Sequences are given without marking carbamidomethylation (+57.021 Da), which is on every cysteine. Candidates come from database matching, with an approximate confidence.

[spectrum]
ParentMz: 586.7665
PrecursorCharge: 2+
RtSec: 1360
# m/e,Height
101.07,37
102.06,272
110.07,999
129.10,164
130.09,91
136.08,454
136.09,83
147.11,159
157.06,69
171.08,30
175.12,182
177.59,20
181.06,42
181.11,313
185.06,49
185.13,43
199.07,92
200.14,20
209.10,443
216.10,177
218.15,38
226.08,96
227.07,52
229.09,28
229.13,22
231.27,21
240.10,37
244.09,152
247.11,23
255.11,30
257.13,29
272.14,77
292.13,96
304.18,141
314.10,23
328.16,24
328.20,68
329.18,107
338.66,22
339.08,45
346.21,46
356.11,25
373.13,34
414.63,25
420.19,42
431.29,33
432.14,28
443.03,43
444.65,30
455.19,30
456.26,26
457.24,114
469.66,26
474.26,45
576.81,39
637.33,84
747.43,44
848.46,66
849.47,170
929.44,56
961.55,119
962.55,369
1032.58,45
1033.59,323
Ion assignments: {"147.11": "y1", "218.15": "y2", "346.21": "y3", "474.26": "y4", "637.33": "y5", "929.44": "y7", "244.09": "b2", "373.13": "b3", "129.10": "y1-H2O", "130.09": "y1-NH3", "200.14": "y2-H2O", "328.20": "y3-H2O", "329.18": "y3-NH3", "456.26": "y4-H2O", "457.24": "y4-NH3", "226.08": "b2-H2O", "227.07": "b2-NH3", "356.11": "b3-NH3", "216.10": "a2", "328.16": "int QQA", "420.19": "int YQQ", "455.19": "int YYQ", "101.07": "Imm-Q", "102.06": "Imm-E", "136.08": "Imm-Y"}
Sequences that fit:
  NEEYYQQAK (very strong, 99%)
Elemental formula: C51H73N13O19 | Calculated monoisotopic mass: 1171.5146 Da | Mass error: +3.3 ppm | Bond coverage: 7 of 8 | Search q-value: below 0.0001 | Protein match: Gfo/Idh/MocA family oxidoreductase (FUT82_08630, A0A0B7GSE8) | Position in protein: 163-171 | Precursor neutral mass: 1171.518 Da | Stretches of unproven order: N1-E2

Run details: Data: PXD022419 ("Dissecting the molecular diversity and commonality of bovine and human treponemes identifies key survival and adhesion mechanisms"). Sample details: material: cell pellet. The peptides come from proteins digested with trypsin. Source instrument: Q Exactive.